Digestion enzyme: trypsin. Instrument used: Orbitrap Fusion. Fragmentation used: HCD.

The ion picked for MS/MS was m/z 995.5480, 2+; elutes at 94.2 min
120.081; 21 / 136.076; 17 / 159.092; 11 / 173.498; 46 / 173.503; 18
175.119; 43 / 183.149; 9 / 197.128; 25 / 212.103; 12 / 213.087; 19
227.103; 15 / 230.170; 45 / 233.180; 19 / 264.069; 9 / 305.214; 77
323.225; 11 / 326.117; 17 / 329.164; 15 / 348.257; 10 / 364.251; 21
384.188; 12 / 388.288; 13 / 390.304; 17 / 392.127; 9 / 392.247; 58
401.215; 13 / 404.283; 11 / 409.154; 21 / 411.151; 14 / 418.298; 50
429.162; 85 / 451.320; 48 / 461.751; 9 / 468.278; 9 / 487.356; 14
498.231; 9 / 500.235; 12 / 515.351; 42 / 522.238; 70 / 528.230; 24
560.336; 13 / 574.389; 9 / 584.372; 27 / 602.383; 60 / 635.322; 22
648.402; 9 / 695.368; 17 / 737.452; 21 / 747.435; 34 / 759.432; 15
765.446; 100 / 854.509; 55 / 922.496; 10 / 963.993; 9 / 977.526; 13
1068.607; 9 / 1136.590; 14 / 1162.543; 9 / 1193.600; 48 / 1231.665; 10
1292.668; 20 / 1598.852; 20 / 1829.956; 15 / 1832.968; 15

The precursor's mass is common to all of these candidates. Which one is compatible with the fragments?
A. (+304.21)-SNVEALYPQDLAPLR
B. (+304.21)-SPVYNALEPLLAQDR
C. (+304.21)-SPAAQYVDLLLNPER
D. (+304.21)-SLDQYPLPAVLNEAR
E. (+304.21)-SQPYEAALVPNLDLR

(C)

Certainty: 99%
What each peak is: y1 (175.119), y3 (401.215), y7 (854.509), y9 (1068.607), y10 (1231.665), y14 (1598.852), b1 (392.247), b3 (560.336), b5 (759.432), b6 (922.496), b8 (1136.590), y3-NH3 (384.188), y4-NH3 (498.231), a1 (364.251), imm(Y) (136.076), intact tag (305.214)